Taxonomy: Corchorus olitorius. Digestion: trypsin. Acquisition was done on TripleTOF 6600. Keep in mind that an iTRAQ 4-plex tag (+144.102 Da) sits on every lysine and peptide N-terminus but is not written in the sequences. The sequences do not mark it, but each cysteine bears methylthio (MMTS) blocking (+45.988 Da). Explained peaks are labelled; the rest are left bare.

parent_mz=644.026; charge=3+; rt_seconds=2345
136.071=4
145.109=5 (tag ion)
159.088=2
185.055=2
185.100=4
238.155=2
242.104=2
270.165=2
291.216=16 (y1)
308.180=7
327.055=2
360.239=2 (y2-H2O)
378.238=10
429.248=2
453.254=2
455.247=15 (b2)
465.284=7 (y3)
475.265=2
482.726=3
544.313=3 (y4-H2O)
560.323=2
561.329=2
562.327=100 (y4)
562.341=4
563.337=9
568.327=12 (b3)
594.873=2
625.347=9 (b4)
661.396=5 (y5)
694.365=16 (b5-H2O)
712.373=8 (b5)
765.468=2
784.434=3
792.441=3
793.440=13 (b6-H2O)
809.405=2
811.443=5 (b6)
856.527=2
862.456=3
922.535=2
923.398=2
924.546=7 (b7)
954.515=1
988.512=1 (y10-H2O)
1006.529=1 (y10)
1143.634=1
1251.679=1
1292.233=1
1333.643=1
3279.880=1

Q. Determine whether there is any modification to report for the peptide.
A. No reportable modification.

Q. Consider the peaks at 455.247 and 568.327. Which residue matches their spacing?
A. Taking the difference yields 113.080, in agreement with leucine or isoleucine (L/I), residue mass 113.084.

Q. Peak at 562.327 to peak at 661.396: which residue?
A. The residue matching the gap of 99.069 is valine (V), residue mass 99.068.

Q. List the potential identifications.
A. YFIGSVLSGGGSVPSSK (confidence 0.99)

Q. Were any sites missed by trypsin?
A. It has none.

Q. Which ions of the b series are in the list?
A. b2, b3, b4, b5, b6 and b7.

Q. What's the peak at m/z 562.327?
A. You are looking at y4 at m/z 562.327, which corresponds to the last 4 residues (PSSK), charge 1+.

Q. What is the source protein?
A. beta-glucosidase (COLO4_25348, A0A1R3I3A7), residues 71 to 87.